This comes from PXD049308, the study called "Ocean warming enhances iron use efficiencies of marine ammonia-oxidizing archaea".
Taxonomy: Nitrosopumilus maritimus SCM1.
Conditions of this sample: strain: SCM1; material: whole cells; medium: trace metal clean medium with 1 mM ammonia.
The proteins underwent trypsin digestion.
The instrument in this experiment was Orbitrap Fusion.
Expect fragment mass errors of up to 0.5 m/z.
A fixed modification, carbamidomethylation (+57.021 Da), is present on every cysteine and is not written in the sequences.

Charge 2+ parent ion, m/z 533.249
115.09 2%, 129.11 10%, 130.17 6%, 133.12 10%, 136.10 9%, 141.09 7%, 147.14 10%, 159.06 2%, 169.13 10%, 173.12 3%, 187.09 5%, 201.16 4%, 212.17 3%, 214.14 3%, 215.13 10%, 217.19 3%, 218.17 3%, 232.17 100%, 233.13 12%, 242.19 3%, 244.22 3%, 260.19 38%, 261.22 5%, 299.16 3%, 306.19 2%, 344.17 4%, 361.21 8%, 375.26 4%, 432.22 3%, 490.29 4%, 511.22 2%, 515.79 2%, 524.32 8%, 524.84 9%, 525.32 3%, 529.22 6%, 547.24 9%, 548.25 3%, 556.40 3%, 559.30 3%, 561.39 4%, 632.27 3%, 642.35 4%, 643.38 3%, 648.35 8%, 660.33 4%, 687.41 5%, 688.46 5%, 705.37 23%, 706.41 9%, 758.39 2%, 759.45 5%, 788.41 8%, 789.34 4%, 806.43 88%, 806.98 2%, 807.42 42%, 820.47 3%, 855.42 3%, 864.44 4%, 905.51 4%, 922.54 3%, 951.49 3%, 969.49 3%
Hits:
1) CVTGSADDIK: 99%
Modified residues: only the fixed ones; Molecular formula: C42H72N12O18S; Monoisotopic mass: 1064.4808 Da; Explained intensity: 57%; Bonds covered: 8 of 9; From protein: Methyltransferase type 12 (Nmar_0106, A9A145); Location: 168-177; Organism: Nitrosopumilus maritimus; Observed mass: 1064.483 Da; Order not shown by the fragments: D8-I9
Annotated peaks:
- y1-H2O, 129.11
- a1, 133.12
- y1, 147.14
- a2, 232.17
- y2 or b2, 260.19
- b3, 361.21
- y3, 375.26
- y4, 490.29
- precursor-H2O^2, 524.32
- y5, 561.39
- y6, 648.35
- y7-H2O, 687.41
- y7, 705.37
- y7 13C, 706.41
- y8, 806.43
- y9, 905.51